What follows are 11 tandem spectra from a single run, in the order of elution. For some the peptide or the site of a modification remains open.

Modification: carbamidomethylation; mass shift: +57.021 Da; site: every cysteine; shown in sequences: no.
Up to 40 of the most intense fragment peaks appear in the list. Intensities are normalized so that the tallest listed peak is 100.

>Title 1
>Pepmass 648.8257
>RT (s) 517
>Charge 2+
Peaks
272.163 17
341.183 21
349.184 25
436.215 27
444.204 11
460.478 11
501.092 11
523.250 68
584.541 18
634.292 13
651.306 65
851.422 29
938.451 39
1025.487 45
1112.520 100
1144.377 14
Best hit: ALSSSK[Lactyl]QSSSSR
ID confidence: 90%
Formula: C50H89N17O23 | Calculated mass: 1295.6317 Da | Error: +3.9 ppm | Bond coverage: 8 of 11 | From protein: Activated RNA polymerase II transcriptional coactivator p15 (SUB1, P53999) | Residues: 48-59
Annotated peaks: {"272.163": "b3+", "341.183": "b4-H2O+", "349.184": "y3+", "436.215": "y4+", "523.250": "y5+", "651.306": "y6+", "851.422": "y7+", "938.451": "y8+", "1025.487": "y9+", "1112.520": "y10+"}

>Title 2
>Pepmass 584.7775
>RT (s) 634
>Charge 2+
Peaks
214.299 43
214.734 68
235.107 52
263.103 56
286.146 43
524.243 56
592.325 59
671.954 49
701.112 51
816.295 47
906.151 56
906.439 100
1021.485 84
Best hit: FDGQETK[Lactyl]GSK
ID confidence: 35%
Annotated peaks: {"235.107": "a2+", "263.103": "b2+", "592.325": "y5+", "906.439": "y8+", "1021.485": "y9+"}

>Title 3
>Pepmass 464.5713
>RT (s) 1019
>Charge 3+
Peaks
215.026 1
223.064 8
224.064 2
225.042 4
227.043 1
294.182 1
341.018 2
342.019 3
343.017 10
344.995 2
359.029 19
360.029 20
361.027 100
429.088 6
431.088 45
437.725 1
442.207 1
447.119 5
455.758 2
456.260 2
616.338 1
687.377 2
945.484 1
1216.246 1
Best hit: SK[Lactyl]SAASEQHVFK picked at isotope +1
ID confidence: 40%
Annotated peaks: {"294.182": "y2+", "437.725": "y7++", "945.484": "y8+"}

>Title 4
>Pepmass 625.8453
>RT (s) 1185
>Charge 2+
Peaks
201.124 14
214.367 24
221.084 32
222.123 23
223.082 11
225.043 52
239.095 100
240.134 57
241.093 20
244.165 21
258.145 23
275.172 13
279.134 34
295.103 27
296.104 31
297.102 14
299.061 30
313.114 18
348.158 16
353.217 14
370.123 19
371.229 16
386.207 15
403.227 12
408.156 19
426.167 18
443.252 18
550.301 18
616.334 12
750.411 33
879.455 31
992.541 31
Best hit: EKLEK[Lactyl]FQQK picked at isotope +1
ID confidence: 90%
Formula: C56H92N14O18 | Calculated mass: 1248.6714 Da | Bond coverage: 6 of 8 | From protein: Valine--tRNA ligase (VARS1, P26640) | Residues: 242-250
Annotated peaks: {"240.134": "b2-H2O+", "258.145": "b2+", "275.172": "y2+", "353.217": "b3-H2O+", "371.229": "b3+", "386.207": "y3-NH3+", "403.227": "y3+", "443.252": "internal LEK[Lactyl]", "550.301": "y4+", "616.334": "precursor-H2O++", "750.411": "y5+", "879.455": "y6+", "992.541": "y7+"}

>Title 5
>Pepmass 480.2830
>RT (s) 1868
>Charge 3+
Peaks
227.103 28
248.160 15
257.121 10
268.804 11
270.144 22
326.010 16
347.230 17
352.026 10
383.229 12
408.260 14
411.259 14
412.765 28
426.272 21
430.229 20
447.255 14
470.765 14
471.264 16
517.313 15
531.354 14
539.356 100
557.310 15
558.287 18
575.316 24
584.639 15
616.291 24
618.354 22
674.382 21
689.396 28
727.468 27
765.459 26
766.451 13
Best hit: KPK[Lactyl]LPEVQQATK
ID confidence: 45%
Alternative assignments: K[Lactyl]PKLPEVQQATK (prob. 30%)
Positional isomers that this scan does not fully resolve.
Annotated peaks (first sequence): {"227.103": "internal PE", "248.160": "y2+", "383.229": "b6++", "408.260": "b3-H2O+", "411.259": "internal PK[Lactyl]L", "426.272": "b3+", "430.229": "y4-NH3+", "447.255": "y4+", "539.356": "b4+", "557.310": "y5-H2O+", "558.287": "y5-NH3+", "575.316": "y5+", "674.382": "y6+", "765.459": "b6+"}

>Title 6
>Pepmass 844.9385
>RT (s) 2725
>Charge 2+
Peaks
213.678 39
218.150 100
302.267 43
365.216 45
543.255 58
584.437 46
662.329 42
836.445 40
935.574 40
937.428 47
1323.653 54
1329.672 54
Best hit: EQERPPEAVSK[Lactyl]FAK picked at isotope +1
ID confidence: 40%
Annotated peaks: {"218.150": "y2+", "365.216": "y3+", "543.255": "b4+", "662.329": "b11++", "937.428": "b8+", "1323.653": "b11+"}

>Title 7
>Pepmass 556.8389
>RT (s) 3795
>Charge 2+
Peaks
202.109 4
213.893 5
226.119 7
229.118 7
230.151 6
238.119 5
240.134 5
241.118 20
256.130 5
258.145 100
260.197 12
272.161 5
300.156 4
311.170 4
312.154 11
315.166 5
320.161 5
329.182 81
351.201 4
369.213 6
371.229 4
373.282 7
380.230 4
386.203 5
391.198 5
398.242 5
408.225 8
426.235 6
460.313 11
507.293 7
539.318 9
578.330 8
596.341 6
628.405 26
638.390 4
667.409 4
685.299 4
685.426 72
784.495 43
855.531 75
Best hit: GK[Lactyl]AVGPASILK
ID confidence: 90%
Formula: C50H89N13O15 | Calculated mass: 1111.6601 Da | Error: +2.8 ppm | Bond coverage: 7 of 10 | From protein: Zinc finger Ran-binding domain-containing protein 2 (ZRANB2, O95218) | Residues: 136-146
Annotated peaks: {"226.119": "internal GPA", "230.151": "a2+", "238.119": "internal PAS-H2O", "240.134": "b2-H2O+", "241.118": "b2-NH3+", "256.130": "internal PAS", "258.145": "b2+", "260.197": "y2+", "272.161": "internal K[Lactyl]A", "311.170": "b3-H2O+", "312.154": "b3-NH3+", "329.182": "b3+", "369.213": "internal PASI", "371.229": "internal K[Lactyl]AV", "373.282": "y3+", "460.313": "y4+", "628.405": "y6+", "667.409": "y7-H2O+", "685.426": "y7+", "784.495": "y8+", "855.531": "y9+"}

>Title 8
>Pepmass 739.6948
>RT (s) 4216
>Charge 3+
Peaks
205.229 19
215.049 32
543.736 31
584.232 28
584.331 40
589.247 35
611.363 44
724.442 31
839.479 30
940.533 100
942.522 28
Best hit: K[Lactyl]PTDGASSSNCVTDISHLVR picked at isotope +1
ID confidence: 40%
Annotated peaks: {"589.247": "b11++", "611.363": "y5+", "724.442": "y6+", "839.479": "y7+", "940.533": "y8+"}

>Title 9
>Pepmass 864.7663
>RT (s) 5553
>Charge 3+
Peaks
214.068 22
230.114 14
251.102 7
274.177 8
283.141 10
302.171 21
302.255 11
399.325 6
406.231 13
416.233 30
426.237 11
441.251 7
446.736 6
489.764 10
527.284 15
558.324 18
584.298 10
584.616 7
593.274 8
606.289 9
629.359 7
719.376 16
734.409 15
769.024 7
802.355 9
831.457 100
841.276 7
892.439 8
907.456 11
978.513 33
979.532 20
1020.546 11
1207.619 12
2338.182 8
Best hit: K[Lactyl]TPQGPPEIYSDTQFPSLQSTAK
ID confidence: 40%
Annotated peaks: {"230.114": "internal TQ", "251.102": "internal YS", "274.177": "a2+", "283.141": "internal PQG", "302.171": "b2+", "406.231": "y4+", "416.233": "y8++", "426.237": "internal PSLQ", "489.764": "y9++", "527.284": "b4+", "584.298": "b5+", "606.289": "internal PQGPPE", "629.359": "y6-H2O+", "734.409": "y7+", "831.457": "y8+", "907.456": "b8+", "978.513": "y9+", "1020.546": "b9+", "1207.619": "y11+"}

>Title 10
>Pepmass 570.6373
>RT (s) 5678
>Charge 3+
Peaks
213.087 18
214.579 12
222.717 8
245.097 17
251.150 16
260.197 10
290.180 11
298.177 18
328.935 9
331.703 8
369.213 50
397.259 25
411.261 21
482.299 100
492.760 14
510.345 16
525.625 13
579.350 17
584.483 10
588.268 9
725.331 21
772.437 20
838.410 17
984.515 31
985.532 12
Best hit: APK[Lactyl]IPM[Oxidation]PDFDLHLK
ID confidence: 65%
Annotated peaks: {"213.087": "internal PD", "245.097": "internal PM[Oxidation]", "251.150": "internal LH", "260.197": "y2+", "290.180": "b5++", "298.177": "internal PK[Lactyl]", "369.213": "b3+", "397.259": "y3+", "411.261": "internal PK[Lactyl]I", "482.299": "b4+", "492.760": "y8++", "510.345": "y4+", "579.350": "b5+", "588.268": "internal PDFDL", "725.331": "internal PDFDLH", "772.437": "y6+", "984.515": "y8+"}

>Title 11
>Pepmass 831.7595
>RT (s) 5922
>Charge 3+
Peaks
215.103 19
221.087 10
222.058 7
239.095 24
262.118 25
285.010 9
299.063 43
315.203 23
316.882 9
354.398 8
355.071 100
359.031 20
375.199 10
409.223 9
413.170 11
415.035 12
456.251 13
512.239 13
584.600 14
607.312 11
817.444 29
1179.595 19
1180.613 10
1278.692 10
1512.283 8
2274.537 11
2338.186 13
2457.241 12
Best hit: DVESVQTPSK[Lactyl]AVGASFPLYEPAK picked at isotope +1
ID confidence: 40%
Annotated peaks: {"215.103": "b2+", "315.203": "y3+", "409.223": "y7++", "413.170": "b4-H2O+", "512.239": "b5-H2O+", "607.312": "y5+", "817.444": "y7+", "1179.595": "y11+", "1180.613": "y22-NH3++", "1278.692": "y12+"}

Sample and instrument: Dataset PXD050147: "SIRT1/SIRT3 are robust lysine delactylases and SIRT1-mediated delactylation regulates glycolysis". organism=Homo sapiens. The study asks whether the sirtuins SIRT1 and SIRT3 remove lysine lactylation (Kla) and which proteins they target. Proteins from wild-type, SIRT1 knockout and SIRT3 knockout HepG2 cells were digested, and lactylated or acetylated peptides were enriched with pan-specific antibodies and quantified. HepG2 cell lysates were digested in solution with trypsin. Peptides were enriched with pan anti-Kla or pan anti-Kac antibody beads in NETN buffer, eluted with 0.1% TFA, and analysed label-free on a Q Exactive HF. Recorded for this sample: strain: HepG2; material: cells; health: hepatoblastoma; genotype: wild type; extract: lysine lactylation peptide enrichment (pan anti-Kla). Proteins were proteolysed with trypsin. Setup: Q Exactive HF, HCD.